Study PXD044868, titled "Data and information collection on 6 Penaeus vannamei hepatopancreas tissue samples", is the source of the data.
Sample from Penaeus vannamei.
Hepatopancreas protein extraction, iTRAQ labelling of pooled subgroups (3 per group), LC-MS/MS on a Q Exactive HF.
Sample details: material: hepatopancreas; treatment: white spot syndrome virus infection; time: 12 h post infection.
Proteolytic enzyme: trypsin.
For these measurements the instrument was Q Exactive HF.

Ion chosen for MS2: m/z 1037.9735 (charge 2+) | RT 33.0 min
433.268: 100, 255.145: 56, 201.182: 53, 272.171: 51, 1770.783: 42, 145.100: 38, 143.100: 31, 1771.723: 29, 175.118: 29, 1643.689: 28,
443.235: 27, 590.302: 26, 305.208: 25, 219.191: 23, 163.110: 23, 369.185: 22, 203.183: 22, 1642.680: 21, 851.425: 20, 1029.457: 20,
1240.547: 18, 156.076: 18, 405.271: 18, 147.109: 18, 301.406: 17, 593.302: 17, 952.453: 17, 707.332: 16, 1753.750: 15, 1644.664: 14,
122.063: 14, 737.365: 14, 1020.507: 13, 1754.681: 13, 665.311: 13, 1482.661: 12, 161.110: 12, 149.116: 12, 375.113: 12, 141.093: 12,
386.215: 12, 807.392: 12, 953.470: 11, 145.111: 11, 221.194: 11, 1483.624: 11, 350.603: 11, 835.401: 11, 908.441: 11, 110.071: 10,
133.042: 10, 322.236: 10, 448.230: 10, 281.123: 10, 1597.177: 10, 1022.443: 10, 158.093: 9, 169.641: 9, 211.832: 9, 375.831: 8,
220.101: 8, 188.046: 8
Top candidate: [iTRAQ8plex]-QC[Carbamidomethyl]NQC[Carbamidomethyl]QTNFFGNPR
Confidence: 99%
Chemical formula: C79[13C]7H131N28[15N]O27S2 | Mass error: -4.4 ppm | Intensity explained: 46% | Bonds covered: 12 of 13 | Precursor neutral mass: 2073.932 Da | Residues whose order the peaks leave open: C5-Q6
Peak assignments:
133.042 → imm C(cam)
158.093 → y1-NH3
175.118 → y1
255.145 → y2-NH3
272.171 → y2
369.185 → y3-NH3
386.215 → y3
405.271 → a1
433.268 → b1
443.235 → y4
590.302 → y5
593.302 → b2
707.332 → b3
737.365 → y6
835.401 → b4
851.425 → y7
952.453 → y8
1029.457 → parent-NH3^2
1240.547 → y10
1482.661 → y12
1642.680 → y13
1643.689 → y13 iso1